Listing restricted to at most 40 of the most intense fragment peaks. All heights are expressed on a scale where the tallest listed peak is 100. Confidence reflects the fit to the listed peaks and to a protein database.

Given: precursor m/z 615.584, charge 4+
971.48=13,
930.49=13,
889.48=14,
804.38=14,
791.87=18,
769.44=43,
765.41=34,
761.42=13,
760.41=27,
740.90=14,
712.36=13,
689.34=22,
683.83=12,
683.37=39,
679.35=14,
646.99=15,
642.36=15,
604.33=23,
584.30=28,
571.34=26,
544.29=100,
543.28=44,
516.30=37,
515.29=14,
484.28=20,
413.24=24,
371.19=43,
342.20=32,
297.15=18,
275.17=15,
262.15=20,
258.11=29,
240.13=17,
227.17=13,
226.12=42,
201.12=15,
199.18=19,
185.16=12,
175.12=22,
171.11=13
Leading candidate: SKAEPAVPQAPQKTQEPPIDLSK, probability 0.60; else another sequence or form, probability 0.40
Peak identities: 584.30 b6; 683.37 b7; 740.90 y13^2; 769.44 y7

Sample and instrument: The study's record names Macaca mulatta and Rattus norvegicus. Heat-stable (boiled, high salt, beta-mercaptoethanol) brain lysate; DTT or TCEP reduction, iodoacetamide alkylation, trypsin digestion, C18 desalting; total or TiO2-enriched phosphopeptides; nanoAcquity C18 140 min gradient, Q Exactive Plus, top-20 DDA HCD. Sample conditions: material: dorsolateral prefrontal cortex; time: 28.6 years of age; age group: aged; extract: heat-stable fraction, total lysate (unenriched). Peptides were generated by digestion with trypsin.